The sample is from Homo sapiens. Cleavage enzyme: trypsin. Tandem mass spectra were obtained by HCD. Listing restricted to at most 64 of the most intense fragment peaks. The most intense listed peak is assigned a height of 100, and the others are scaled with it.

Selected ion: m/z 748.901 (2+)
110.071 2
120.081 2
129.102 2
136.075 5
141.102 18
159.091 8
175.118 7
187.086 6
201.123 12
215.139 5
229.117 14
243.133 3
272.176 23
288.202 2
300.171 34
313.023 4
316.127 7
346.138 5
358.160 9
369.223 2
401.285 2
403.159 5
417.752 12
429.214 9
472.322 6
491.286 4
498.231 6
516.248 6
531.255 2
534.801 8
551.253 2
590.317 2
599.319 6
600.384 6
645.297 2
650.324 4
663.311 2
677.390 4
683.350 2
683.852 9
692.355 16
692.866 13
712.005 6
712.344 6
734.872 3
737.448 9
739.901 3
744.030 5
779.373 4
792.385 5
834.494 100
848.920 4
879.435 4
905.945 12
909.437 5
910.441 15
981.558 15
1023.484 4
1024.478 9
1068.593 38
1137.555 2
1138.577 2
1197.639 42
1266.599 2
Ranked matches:
1) IWESFPHQALLR	firm
Modifications: none; Elemental formula: C71H105N19O17; Calculated mass: 1495.7936 Da; Intensity explained: 67%
Assigned peaks: 834.494 (y_7); 1197.639 (y_10); 1068.593 (y_9); 300.171 (b_2); 272.176 (a_2); 692.355 (y_11²⁺); 981.558 (y_8); 417.752 (y_7²⁺); 683.852 (y_11-NH3²⁺); 429.214 (b_3); 737.448 (y_6); 159.091 (imm W); 534.801 (y_9²⁺); 175.118 (y_1); 316.127 (internal WE); 600.384 (y_5); 472.322 (y_4); 599.319 (y_10²⁺); 498.231 (b_4-H2O); 516.248 (b_4); 403.159 (internal WES); 491.286 (y_8²⁺); 739.901 (prec-H2O²⁺); 120.081 (imm F); 590.317 (y_10-H2O²⁺); 369.223 (y_6²⁺); 110.071 (imm H); 645.297 (b_5-H2O); 663.311 (b_5); 288.202 (y_2); 401.285 (y_3); 683.350 (y_11-H2O²⁺)